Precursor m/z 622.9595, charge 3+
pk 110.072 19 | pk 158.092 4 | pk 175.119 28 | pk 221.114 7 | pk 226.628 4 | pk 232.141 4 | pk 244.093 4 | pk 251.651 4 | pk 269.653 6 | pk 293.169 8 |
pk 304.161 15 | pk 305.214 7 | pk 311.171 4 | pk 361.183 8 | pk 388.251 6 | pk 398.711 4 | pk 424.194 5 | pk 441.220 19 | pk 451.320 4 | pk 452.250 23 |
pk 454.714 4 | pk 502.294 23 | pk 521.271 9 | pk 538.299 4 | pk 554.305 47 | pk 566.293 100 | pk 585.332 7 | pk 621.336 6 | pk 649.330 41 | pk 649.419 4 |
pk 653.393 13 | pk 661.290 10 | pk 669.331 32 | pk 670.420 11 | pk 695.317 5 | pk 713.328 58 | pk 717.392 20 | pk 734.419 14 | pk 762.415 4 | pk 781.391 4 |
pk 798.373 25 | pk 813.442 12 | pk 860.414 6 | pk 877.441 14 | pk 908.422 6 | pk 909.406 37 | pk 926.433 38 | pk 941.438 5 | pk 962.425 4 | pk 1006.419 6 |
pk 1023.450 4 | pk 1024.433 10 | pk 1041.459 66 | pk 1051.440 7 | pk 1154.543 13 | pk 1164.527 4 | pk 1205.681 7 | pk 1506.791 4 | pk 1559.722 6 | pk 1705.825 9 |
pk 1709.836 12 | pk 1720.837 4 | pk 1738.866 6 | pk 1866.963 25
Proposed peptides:
- [+304.2071]-M[+15.9949]NM[+15.9949]IDQEDLHER: firm
Monoisotopic mass: 1865.8572 Da; Backbone bonds with an ion: 11 of 11; Protein match: Prenylcysteine oxidase 1 (PCYOX1, A0A9F2R077); Protein positions: 452-463; Observed mass: 1865.857 Da
Annotated peaks:
110.072 immonium H
158.092 y1-NH3
175.119 y1
221.114 y3²⁺
244.093 internal DQ
304.161 y2
305.214 tag ion
424.194 y3-NH3
441.220 y3
452.250 b1
454.714 y7-H2O²⁺
502.294 b2-CH4SO
538.299 a2
554.305 y4
566.293 b2
649.330 b3-CH4SO
669.331 y5
695.317 b3-H2O
713.328 b3
762.415 b4-CH4SO
798.373 y6
877.441 b5-CH4SO
908.422 y7-H2O
909.406 y7-NH3
926.433 y7
941.438 b5
1023.450 y8-H2O
1024.433 y8-NH3
1041.459 y8
1154.543 y9

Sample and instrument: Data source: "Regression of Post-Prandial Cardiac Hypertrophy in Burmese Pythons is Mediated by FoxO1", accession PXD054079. In terms of species, the sample is from Python bivittatus. Experimental condition: material: heart ventricle tissue; mixed: pooled feeding timepoints (TMT multiplex). The digest was prepared with trypsin. Data acquired on Q Exactive HF-X. Fragments with a clear isotope pattern were recalculated as singly charged ions.